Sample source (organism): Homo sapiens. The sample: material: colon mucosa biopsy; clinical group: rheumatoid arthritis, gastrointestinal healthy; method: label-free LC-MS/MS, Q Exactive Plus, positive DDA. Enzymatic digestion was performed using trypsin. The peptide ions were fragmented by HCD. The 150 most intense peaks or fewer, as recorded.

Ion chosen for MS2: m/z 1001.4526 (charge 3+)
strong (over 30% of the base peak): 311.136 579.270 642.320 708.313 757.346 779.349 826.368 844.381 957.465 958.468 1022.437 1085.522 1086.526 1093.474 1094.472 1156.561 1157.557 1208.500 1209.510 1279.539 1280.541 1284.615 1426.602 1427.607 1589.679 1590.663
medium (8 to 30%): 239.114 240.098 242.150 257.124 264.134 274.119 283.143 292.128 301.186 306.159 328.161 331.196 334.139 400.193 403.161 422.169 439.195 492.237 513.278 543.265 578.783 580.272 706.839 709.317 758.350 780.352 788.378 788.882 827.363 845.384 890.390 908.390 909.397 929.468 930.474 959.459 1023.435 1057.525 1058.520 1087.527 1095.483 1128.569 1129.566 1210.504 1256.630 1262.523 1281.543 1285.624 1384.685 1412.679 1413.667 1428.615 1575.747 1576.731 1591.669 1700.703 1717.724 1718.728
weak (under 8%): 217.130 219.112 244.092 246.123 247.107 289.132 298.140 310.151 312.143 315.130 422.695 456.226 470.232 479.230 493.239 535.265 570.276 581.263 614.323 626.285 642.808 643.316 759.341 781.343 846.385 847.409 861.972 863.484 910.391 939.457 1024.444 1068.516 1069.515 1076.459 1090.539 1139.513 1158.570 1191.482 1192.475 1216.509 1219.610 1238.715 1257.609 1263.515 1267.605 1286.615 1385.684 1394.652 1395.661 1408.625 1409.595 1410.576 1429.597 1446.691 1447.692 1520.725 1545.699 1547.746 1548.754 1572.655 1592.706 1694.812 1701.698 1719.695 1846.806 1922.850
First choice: RQDLEDSLQAQQYFADANEAESWMR as its M+1 isotope
Confidence: 90%
Chemical formula: C127H189N37O46S; Explained intensity: 87%; Cleavages seen: 21 of 24; Protein match: Spectrin alpha chain, non-erythrocytic 1 (SPTAN1, Q13813); Measured neutral mass: 3001.336 Da (M+1 peak)
Fragment assignments: y2 at 306.159 | y3 at 492.237 | y4 at 579.270 | y5 at 708.313 | y6 at 779.349 | y7 at 908.390 | y8 at 1022.437 | y9 at 1093.474 | y10 at 1208.500 | y11 at 1279.539 | y12 at 1426.602 | y13 at 1589.679 | y14 at 1717.724 | b3 at 400.193 | b4 at 513.278 | b5 at 642.320 | b6 at 757.346 | b7 at 844.381 | b7^2+ at 422.695 | b8 at 957.465 | b8^2+ at 479.230 | b9 at 1085.522 | b9^2+ at 543.265 | b10 at 1156.561 | b10^2+ at 578.783 | b11 at 1284.615 | b11^2+ at 642.808 | b12 at 1412.679 | b12^2+ at 706.839 | b13 at 1575.747 | b13^2+ at 788.378 | y2-NH3 at 289.132 | y7-H2O at 890.390 | y9-NH3 at 1076.459 | y10-NH3 at 1191.482 | y11-NH3 at 1262.523 | y12-NH3 at 1409.595 | y13-NH3 at 1572.655 | y14-NH3 at 1700.703 | b7-H2O at 826.368 | b8-H2O at 939.457 | b8-H2O^2+ at 470.232 | b10-NH3^2+ at 570.276 | b11-NH3 at 1267.605 | b12-H2O at 1394.652 | b12-NH3 at 1395.661 | a5 at 614.323 | a8 at 929.468 | a9 at 1057.525 | a10 at 1128.569 | a11 at 1256.630 | a12 at 1384.685 | a13 at 1547.746 | FA internal at 219.112 | LQ internal at 242.150 | QD internal at 244.092 | SW-CO internal at 246.123 | QQ internal at 257.124 | QY-CO internal at 264.134 | SW internal at 274.119 | QY internal at 292.128 | ANE internal at 315.130 | QAQ internal at 328.161 | FAD internal at 334.139 | ESW internal at 403.161 | QYF internal at 439.195 | y3 isotope at 493.239 | y4 isotope at 580.272 | y5 isotope at 709.317 | b6 isotope at 758.350 | y6 isotope at 780.352 | b13^2+ isotope at 788.882 | b7 isotope at 845.384 | b7 2nd isotope at 846.385 | y7 isotope at 909.397 | a8 isotope at 930.474 | b8 isotope at 958.468 | y8 isotope at 1023.435 | y8 2nd isotope at 1024.444 | a9 isotope at 1058.520 | b9 isotope at 1086.526 | b9 2nd isotope at 1087.527 | y9 isotope at 1094.472 | y9 2nd isotope at 1095.483 | a10 isotope at 1129.566 | b10 isotope at 1157.557 | b10 2nd isotope at 1158.570 | y10-NH3 isotope at 1192.475 | y10 isotope at 1209.510 | y10 2nd isotope at 1210.504 | y11-NH3 isotope at 1263.515 | y11 isotope at 1280.541 | y11 2nd isotope at 1281.543 | b11 isotope at 1285.624 | a12 isotope at 1385.684 | y12 isotope at 1427.607 | y12 2nd isotope at 1428.615 | a13 isotope at 1548.754 | y14-NH3 isotope at 1701.698 | y14 isotope at 1718.728